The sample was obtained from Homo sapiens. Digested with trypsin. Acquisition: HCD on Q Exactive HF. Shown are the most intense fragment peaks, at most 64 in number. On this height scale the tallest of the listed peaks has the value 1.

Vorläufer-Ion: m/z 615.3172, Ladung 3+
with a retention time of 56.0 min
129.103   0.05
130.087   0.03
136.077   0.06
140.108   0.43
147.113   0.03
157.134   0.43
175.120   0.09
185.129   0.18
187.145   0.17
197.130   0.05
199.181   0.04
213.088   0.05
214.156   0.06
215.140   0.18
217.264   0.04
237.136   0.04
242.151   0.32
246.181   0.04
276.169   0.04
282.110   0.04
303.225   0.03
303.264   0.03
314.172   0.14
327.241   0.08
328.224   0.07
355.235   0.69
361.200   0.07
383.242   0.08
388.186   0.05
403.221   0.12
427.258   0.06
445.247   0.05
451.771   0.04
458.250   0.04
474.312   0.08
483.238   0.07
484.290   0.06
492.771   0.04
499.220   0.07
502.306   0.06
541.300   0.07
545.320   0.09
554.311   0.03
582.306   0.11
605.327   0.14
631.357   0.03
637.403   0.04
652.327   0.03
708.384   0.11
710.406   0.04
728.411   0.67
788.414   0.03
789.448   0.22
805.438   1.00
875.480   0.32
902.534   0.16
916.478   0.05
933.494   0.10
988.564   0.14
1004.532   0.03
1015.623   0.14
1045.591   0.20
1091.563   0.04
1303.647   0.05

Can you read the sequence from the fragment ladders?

At charge 3+, a precursor m/z of 615.3172 gives a neutral mass of 1842.930 Da.

y series, reading in from the C-terminus, initial value water plus a proton (19.018):
y1 175.120: +156.102 = R
y2 361.200: +186.080 = W
y 545.320: +184.120 = a gap that could be A + L/I
y 708.384: +163.064 = Y
y 805.438: +97.054 = P
y 933.494: +128.056 = Q
y 1004.532: +71.038 = A
y 1091.563: +87.031 = S
y 1303.647: +212.084 = a gap that could be D + P
Remaining mass between the last y ion and MH+: 540.29 = a gap that this step does not resolve

The b-ion series, read from the N-terminus, with a start of 1.007 (one proton):
b2 185.129: +184.122 = a gap that could be A + L/I
b3 314.172: +129.043 = E
b4 427.258: +113.086 = L/I
b5 541.300: +114.042 = N

Combined: [184.122]ELN[212.084]SAQPY[184.120]WR. These steps give only the mass of each gap. I and L are not distinguished.

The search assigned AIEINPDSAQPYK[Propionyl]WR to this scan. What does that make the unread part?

184.122 = AI (calculated 184.121)
212.084 = PD (calculated 212.080)
184.120 = K[Propionyl] (calculated 184.121)
Its calculated mass is 1842.926 Da, and the precursor gives 1842.930.

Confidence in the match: 0.90
Fragment ions:
136.08,immonium Y
157.13,a2
175.12,y1
185.13,b2
314.17,b3
361.20,y2
403.22,y5++
427.26,b4
445.25,int PYK[Propionyl]
499.22,int PDSAQ
541.30,b5
545.32,y3
652.33,y10++
708.38,y4
788.41,y5-NH3
805.44,y5
916.48,y6-NH3
933.49,y6
1004.53,y7
1091.56,y8
1303.65,y10